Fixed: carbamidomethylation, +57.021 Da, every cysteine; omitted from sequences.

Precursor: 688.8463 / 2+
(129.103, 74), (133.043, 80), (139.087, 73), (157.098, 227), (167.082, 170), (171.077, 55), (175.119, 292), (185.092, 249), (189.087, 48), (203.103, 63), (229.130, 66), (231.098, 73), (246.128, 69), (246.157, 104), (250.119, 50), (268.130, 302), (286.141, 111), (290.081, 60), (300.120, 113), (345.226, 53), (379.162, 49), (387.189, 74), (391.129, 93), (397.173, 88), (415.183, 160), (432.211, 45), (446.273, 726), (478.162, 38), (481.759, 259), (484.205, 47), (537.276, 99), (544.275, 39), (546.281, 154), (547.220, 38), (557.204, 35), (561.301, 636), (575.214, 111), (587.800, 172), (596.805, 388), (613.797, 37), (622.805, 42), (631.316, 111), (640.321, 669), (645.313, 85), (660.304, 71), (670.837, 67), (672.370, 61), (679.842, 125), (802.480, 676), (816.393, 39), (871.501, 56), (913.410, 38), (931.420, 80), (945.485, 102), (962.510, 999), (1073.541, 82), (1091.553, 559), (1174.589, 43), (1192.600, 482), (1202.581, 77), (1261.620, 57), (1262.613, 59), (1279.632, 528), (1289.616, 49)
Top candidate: PSTECLKDTVAR (secure, 99%)
Modified residues: only the fixed ones
Molecular formula: C56H97N17O21S
Monoisotopic mass: 1375.6766 Da
Explained intensity: 91%
Bonds covered: 10 of 11
Peak assignments:
133.043: C(cam) immonium
157.098: a2
167.082: b2-H2O
171.077: ST-H2O internal
175.119: y1
185.092: b2
189.087: ST internal
203.103: TE-CO internal
229.130: y2-NH3
231.098: TE internal
246.157: y2
268.130: b3-H2O
286.141: b3
290.081: EC internal
345.226: y3
387.189: a4
391.129: TEC internal
397.173: b4-H2O
415.183: b4
446.273: y4
478.162: STEC internal
481.759: y8^2
537.276: y9-H2O^2
544.275: y5-NH3
546.281: y9^2
547.220: a5
557.204: b5-H2O
561.301: y5
575.214: b5
587.800: y10-H2O^2
596.805: y10^2
631.316: y11-H2O^2
640.321: y11^2
672.370: y6-NH3
679.842: prec-H2O^2
802.480: y7
816.393: b7
913.410: b8-H2O
931.420: b8
945.485: y8-NH3
962.510: y8
1073.541: y9-H2O
1091.553: y9
1174.589: y10-H2O
1192.600: y10
1202.581: b11
1261.620: y11-H2O
1262.613: y11-NH3
1279.632: y11

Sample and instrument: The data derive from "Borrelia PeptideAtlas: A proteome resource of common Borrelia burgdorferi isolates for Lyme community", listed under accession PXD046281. Material from Borreliella burgdorferi was analysed.